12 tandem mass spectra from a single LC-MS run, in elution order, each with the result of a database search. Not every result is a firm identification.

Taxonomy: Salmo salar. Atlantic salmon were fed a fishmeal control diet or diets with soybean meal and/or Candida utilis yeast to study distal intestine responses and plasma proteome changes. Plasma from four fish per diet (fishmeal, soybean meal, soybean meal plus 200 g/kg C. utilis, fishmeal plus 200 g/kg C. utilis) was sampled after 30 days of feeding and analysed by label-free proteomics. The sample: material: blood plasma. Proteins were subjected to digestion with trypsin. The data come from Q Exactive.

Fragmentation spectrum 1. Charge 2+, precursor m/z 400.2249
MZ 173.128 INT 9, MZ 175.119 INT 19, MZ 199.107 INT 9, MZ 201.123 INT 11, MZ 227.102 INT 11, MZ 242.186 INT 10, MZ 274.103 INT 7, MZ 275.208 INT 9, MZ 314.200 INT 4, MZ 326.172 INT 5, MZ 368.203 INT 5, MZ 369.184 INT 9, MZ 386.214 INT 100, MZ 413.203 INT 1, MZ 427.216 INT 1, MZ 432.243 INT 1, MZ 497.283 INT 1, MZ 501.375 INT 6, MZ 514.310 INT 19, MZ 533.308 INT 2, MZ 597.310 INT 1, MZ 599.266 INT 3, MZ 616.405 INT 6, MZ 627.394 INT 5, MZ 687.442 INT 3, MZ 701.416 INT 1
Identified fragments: 175.119 is y1 +R, 386.214 is y3 +PN, 514.310 is y4 +K, 627.394 is y5 +L, 314.200 is y5 2+, 368.203 is y3-H2O, 369.184 is y3-NH3, 497.283 is y4-NH3, 199.107 is b4-NH3 2+, 242.186 is int(LK)
Likeliest peptide: GDLKPNR
ID confidence: 98%

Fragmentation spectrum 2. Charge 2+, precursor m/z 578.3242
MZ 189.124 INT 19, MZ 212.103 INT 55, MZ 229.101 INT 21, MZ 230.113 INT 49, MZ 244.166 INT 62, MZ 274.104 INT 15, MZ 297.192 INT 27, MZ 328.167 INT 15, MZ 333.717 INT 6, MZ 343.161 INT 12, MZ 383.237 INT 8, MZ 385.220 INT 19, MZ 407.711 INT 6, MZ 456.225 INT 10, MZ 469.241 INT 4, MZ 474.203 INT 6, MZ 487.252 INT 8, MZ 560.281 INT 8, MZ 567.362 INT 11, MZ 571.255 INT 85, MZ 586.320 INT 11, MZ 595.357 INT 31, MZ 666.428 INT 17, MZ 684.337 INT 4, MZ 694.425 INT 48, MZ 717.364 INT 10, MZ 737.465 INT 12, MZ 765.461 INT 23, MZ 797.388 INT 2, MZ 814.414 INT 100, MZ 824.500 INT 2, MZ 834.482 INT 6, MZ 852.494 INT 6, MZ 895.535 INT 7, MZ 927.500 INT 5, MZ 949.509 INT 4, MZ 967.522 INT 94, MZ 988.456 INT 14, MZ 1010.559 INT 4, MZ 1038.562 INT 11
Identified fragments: 189.124 is y2 +AV, 385.220 is b3 +LDR, 595.357 is b5 +PI, 694.425 is b6 +V, 765.461 is b7 +A, 383.237 is b7 2+, 852.494 is b8 +S, 967.522 is b9 +D, 1038.562 is b10 +A, 834.482 is b8-H2O, 949.509 is b9-H2O, 567.362 is a5, 666.428 is a6, 737.465 is a7, 824.500 is a8, 1010.559 is a10, 274.104 is int(ASD)
Likeliest peptide: LDRPIVASDAV
ID confidence: 99%

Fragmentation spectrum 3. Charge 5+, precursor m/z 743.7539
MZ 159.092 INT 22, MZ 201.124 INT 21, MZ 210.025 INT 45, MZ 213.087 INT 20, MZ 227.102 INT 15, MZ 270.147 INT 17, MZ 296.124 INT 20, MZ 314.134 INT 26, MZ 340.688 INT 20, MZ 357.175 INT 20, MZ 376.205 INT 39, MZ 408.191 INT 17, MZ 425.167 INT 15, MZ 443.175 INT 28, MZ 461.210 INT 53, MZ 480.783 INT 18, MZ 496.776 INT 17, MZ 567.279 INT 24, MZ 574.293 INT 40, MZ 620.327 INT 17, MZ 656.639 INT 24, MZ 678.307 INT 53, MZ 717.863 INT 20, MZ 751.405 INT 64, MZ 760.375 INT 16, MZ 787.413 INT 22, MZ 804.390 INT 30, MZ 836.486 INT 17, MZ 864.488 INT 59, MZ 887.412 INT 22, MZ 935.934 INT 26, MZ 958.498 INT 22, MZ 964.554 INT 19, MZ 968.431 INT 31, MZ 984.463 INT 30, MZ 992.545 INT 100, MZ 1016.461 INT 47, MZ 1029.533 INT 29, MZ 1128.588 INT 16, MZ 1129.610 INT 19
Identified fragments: 408.191 is y3 +C(cam)TK, 804.390 is y7, 1016.461 is y18 2+, 567.279 is b4, 340.688 is b5 2+ +L, 751.405 is b6 +A, 376.205 is b6 2+, 864.488 is b7 +I, 992.545 is b8 +Q, 496.776 is b8 2+, 717.863 is b12 2+, 984.463 is y18-CH4SO 2+, 964.554 is a8, 296.124 is int(PDT-H2O), 314.134 is int(PDT), 443.175 is int(PDTE)
Likeliest peptide: RHC(cam)ILAIQPDTEFTPPELDASSFHM(ox)GPELC(cam)TK as its M+1 isotope
ID confidence: 80%
Other candidates: something unlisted, probability 20%

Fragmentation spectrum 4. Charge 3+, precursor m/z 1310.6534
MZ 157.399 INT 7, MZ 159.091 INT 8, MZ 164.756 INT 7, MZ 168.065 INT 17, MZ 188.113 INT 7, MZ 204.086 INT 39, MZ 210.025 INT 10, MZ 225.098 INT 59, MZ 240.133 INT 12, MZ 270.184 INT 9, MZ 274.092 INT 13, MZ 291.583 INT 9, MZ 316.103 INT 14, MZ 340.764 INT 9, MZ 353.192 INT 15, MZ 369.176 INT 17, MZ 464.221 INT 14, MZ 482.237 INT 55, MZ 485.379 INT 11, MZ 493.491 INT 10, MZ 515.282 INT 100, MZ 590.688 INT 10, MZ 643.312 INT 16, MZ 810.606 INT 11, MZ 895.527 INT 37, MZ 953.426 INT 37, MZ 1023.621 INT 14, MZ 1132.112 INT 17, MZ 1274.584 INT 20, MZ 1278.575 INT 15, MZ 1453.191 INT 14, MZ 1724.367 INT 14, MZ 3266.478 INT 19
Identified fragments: 515.282 is y5, 895.527 is y9, 1023.621 is y10 +K, 225.098 is b2 +SH, 353.192 is b3 +K, 482.237 is b4 +E, 464.221 is b4-H2O, 1278.575 is b23-NH3 2+, 240.133 is int(PAA), 369.176 is int(PAAE)
Likeliest peptide: SHKEPYYDYAGAFQC(cam)LKDGAGDVAFIKPLAVPAAEK as its M+3 isotope
ID confidence: 55%
Other candidates: something unlisted, probability 45%

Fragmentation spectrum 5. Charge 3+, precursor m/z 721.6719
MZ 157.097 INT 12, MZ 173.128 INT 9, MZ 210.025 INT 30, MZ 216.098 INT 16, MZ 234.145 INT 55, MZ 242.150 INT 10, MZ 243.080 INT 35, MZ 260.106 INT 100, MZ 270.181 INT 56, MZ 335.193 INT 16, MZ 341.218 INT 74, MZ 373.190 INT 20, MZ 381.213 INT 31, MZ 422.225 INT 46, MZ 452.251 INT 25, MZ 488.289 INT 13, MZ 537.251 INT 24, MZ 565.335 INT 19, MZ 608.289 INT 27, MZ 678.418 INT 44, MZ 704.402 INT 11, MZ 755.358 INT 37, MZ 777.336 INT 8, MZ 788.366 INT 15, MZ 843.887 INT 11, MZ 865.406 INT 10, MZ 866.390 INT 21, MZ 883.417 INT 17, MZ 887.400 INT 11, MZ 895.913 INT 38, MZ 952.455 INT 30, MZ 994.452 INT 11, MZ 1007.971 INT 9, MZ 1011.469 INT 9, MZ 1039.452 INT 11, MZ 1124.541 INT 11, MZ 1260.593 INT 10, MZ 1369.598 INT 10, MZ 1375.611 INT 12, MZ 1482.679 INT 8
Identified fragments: 234.145 is y2 +SK, 335.193 is y3 +T, 422.225 is y4 +S, 537.251 is y5 +D, 608.289 is y6 +A, 755.358 is y7 +F, 883.417 is y8 +Q, 1011.469 is y9 +Q, 1375.611 is y12 +D(na)NL, 788.366 is y14 2+ +SL, 895.913 is y16 2+ +SQ, 952.455 is y17 2+ +L, 260.106 is b2 +MQ, 373.190 is b3 +L, 1039.452 is b9, 865.406 is y8-H2O, 866.390 is y8-NH3, 994.452 is y9-NH3, 843.887 is y15-NH3 2+, 887.400 is y16-NH3 2+, 1007.971 is y18-NH3 2+, 243.080 is b2-NH3, 216.098 is int(SQ), 242.150 is int(QL)
Likeliest peptide: MQLSQSLDNLQQFADSTSK and a sodium ion in place of a proton (+21.982 Da), position not fixed by the fragments
ID confidence: 90%

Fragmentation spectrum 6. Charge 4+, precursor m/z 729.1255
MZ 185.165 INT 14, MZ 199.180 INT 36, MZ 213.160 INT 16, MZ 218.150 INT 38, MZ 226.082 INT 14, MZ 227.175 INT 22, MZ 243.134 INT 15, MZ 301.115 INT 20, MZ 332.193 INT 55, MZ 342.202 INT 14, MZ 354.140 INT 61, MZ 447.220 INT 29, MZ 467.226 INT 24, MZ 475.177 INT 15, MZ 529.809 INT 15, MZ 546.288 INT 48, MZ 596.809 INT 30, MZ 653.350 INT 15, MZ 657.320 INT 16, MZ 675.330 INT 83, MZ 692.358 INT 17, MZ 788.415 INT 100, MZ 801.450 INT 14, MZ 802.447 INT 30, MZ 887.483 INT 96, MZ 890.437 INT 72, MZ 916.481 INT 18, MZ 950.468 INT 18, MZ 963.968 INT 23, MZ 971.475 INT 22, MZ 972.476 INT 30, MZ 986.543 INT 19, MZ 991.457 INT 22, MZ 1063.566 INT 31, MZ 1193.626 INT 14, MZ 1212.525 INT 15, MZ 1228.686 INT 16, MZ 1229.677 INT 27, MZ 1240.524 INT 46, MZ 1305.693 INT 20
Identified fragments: 332.193 is y3 +GQK, 447.220 is y4 +D, 546.288 is y5 +V, 675.330 is y6 +E, 788.415 is y7 +L, 887.483 is y8 +V, 986.543 is y9 +V, 1063.566 is b9, 596.809 is b10 2+ +E, 1305.693 is b11 +I, 653.350 is b11 2+, 890.437 is b16 2+, 963.968 is b17 2+ +F, 657.320 is y6-H2O, 185.165 is int(LV-CO), 213.160 is int(LV), 243.134 is int(EI), 301.115 is int(QGD), 342.202 is int(LVE)
Likeliest peptide: LNDGKWHLVEISSQGDFVVLEVDGQK as its M+1 isotope
ID confidence: 90%

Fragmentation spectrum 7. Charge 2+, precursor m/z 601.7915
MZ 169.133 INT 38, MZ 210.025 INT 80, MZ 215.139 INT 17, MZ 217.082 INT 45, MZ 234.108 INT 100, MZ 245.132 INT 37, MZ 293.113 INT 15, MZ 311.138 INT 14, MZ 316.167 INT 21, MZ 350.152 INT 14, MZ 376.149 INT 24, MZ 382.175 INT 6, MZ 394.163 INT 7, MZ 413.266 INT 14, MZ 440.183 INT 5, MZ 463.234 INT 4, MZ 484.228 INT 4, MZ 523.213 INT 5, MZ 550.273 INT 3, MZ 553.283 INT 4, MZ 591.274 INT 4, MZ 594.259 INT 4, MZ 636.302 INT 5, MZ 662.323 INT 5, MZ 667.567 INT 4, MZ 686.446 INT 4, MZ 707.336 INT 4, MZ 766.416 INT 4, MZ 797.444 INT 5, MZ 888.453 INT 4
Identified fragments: 234.108 is y2 +SQ, 245.132 is b2 +LM, 316.167 is b3 +A, 463.234 is b4 +F, 217.082 is y2-NH3, 215.139 is int(TI), 293.113 is int(YE), 311.138 is int(FY), 350.152 is int(MAF), 376.149 is int(YET-H2O), 382.175 is int(AFY), 394.163 is int(YET), 440.183 is int(FYE)
Likeliest peptide: LMAFYETISQ
ID confidence: 55%
Other candidates: something unlisted, probability 45%

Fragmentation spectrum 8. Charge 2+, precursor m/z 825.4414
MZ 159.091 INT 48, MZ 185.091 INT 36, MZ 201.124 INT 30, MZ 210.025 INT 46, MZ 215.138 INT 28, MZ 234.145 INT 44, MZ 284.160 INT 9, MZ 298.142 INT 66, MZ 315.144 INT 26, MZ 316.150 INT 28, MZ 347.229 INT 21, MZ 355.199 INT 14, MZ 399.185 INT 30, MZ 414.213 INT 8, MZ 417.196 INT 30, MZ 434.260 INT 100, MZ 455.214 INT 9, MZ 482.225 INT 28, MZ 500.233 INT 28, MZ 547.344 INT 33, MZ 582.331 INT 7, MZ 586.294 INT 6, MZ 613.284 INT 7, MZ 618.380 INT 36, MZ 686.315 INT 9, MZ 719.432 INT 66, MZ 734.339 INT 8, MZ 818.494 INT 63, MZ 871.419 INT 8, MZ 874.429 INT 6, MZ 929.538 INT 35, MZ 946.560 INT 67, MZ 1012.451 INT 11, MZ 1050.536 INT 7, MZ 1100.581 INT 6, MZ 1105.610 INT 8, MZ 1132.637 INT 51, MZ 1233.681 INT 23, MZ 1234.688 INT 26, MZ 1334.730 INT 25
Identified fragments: 234.145 is y2 +SK, 347.229 is y3 +L, 434.260 is y4 +S, 547.344 is y5 +I, 618.380 is y6 +A, 719.432 is y7 +T, 818.494 is y8 +V, 946.560 is y9 +Q, 1132.637 is y10 +W, 1233.681 is y11 +T, 1334.730 is y12 +T, 316.150 is b3 +DSI, 417.196 is b4 +T, 929.538 is y9-NH3, 298.142 is b3-H2O, 399.185 is b4-H2O, 500.233 is b5-H2O, 686.315 is b6-H2O, 201.124 is int(SI), 215.138 is int(IT), 315.144 is int(WQ), 414.213 is int(WQV), 159.091 is W immonium, 1234.688 is y11 iso1
Likeliest peptide: DSITTWQVTAISLSK
ID confidence: 75%
Other candidates: something unlisted, probability 25%

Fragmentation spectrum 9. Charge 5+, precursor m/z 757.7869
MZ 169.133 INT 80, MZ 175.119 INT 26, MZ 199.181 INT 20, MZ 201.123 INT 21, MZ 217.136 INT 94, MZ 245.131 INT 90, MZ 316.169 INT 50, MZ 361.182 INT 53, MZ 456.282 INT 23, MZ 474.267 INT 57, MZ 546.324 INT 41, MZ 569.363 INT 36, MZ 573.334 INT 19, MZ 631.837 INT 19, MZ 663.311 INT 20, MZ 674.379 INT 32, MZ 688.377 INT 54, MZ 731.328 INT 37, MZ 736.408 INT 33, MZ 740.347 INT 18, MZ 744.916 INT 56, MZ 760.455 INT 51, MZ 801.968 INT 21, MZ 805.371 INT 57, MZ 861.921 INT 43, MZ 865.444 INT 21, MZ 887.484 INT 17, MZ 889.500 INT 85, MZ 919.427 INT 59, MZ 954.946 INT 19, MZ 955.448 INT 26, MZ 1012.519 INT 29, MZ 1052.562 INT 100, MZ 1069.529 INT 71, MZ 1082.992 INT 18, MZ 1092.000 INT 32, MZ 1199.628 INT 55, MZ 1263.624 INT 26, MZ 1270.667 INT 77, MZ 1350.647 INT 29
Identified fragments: 175.119 is y1 +R, 361.182 is y3 +GE, 474.267 is y4 +L, 573.334 is y5 +V, 736.408 is y6 +Y, 865.444 is y7 +E, 1012.519 is y8 +F, 1069.529 is y9 +G, 1263.624 is y11 +GH, 1350.647 is y12 +S, 805.371 is y14 2+ +MQ, 861.921 is y15 2+ +L, 919.427 is y16 2+ +D, 954.946 is y17 2+ +A, 456.282 is b4, 569.363 is b5 +L, 631.837 is b11 2+, 688.377 is b12 2+ +L, 744.916 is b13 2+ +L, 887.484 is b16 2+ +IGD, 731.328 is y13-NH3 2+, 1082.992 is y20-NH3 2+, 217.136 is int(LM-CO), 245.131 is int(LM), 955.448 is y17 2+ iso1
Likeliest peptide: KVLDLKEGESYLLIGDTADLMQSGHGFEYVLGER as its M+2 isotope
ID confidence: 99%

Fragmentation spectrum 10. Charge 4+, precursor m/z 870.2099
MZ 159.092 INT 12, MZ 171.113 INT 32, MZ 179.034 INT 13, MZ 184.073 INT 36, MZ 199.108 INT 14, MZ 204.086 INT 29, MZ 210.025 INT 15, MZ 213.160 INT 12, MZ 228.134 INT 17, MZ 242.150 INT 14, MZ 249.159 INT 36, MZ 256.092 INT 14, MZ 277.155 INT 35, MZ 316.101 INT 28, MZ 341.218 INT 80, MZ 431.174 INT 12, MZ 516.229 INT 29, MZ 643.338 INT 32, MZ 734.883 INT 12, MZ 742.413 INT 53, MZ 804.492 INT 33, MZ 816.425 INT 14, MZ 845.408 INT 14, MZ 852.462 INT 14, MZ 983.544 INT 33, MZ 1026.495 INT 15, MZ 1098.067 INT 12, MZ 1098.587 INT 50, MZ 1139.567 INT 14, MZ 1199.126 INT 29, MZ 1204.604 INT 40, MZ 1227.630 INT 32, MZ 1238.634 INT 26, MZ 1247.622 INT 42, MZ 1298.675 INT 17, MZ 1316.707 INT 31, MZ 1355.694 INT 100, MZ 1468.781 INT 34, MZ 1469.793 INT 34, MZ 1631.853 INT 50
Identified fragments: 804.492 is y7, 1098.587 is y9 +YM, 1227.630 is y10 +E, 1298.675 is y11 +A, 1355.694 is y12 +G, 1468.781 is y13 +L, 734.883 is y13 2+, 1631.853 is y14 +Y, 816.425 is y14 2+, 1098.067 is y19 2+, 1199.126 is y21 2+ +TT, 1247.622 is y22 2+ +P, 643.338 is b6, 742.413 is b7 +V, 983.544 is b9 +QL, 1139.567 is y20-H2O 2+, 1238.634 is y22-H2O 2+, 256.092 is b3-H2O, 852.462 is b8-H2O, 171.113 is int(LG), 199.108 is int(PT), 213.160 is int(LV), 228.134 is int(VQ), 242.150 is int(QL), 249.159 is int(LY-CO), 277.155 is int(LY), 341.218 is int(LVQ), 516.229 is int(PTTTD), 1469.793 is y13 iso1
Likeliest peptide: DSAQKLVQLPTTTDSFLYLGAEYMSTIRSLK as its M+1 isotope
ID confidence: 90%

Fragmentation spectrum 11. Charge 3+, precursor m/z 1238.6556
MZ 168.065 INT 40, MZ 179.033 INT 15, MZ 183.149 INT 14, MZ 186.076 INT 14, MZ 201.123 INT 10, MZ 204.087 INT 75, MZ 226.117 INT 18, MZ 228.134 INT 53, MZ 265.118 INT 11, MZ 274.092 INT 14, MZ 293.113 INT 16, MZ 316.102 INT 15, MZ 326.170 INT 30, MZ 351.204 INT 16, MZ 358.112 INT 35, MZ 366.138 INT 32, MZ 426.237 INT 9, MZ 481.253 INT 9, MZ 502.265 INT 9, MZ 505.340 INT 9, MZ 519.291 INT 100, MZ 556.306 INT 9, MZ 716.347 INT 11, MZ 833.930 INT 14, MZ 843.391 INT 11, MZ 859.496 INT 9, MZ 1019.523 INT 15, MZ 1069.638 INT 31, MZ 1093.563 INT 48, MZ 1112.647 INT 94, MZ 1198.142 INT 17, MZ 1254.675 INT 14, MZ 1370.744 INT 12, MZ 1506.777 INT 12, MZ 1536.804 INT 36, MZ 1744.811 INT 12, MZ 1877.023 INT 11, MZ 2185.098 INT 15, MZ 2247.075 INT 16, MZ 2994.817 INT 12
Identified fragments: 351.204 is y3 +FGK, 519.291 is y5 +PA, 859.496 is y8 +VQI, 1536.804 is y14, 1198.142 is y21 2+, 1254.675 is y22 2+ +L, 1370.744 is y24 2+ +TM, 228.134 is b2 +LN, 502.265 is y5-NH3, 833.930 is y15-NH3 2+, 843.391 is b7-NH3
Likeliest peptide: LNLENFEITMLPIPEFKFPQVHSEVQIPAFGK as its M+1 isotope
ID confidence: 85%
Other candidates: something unlisted, probability 15%

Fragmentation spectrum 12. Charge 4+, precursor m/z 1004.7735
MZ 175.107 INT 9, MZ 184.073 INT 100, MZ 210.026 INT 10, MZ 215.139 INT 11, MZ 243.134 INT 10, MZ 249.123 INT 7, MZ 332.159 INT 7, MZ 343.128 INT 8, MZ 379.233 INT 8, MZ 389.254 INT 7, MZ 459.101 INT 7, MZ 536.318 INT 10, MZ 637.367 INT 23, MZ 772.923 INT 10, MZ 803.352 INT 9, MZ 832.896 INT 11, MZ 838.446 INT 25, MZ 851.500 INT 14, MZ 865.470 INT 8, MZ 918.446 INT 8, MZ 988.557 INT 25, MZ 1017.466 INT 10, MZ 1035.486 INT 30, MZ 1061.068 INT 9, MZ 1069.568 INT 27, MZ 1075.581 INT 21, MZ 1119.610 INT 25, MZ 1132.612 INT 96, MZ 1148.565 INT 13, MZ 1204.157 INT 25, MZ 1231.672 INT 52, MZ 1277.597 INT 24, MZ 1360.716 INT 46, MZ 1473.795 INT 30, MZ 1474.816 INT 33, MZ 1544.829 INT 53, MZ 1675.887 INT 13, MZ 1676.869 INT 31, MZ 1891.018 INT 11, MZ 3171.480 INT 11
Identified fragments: 389.254 is y3 +TLR, 536.318 is y4 +F, 637.367 is y5 +T, 851.500 is y7 +TL, 988.557 is y8 +H, 1075.581 is y9 +S, 1132.612 is y10 +G, 1231.672 is y11 +V, 1360.716 is y12 +E, 1473.795 is y13 +L, 1544.829 is y14 +A, 772.923 is y14 2+, 1675.887 is y15 +M, 838.446 is y15 2+, 1069.568 is y19 2+, 1204.157 is y22 2+ +GLV, 1035.486 is b9, 1148.565 is b10 +L, 1277.597 is b11 +E, 832.896 is b16 2+, 1061.068 is y19-NH3 2+, 1017.466 is b9-H2O, 175.107 is a2, 215.139 is int(TL), 243.134 is int(LE), 249.123 is int(TF)
Likeliest peptide: TTNC(cam)DKTTLLESGSVGLVTFTLMALEVGSHTLTFTLR as its M+2 isotope
ID confidence: 99%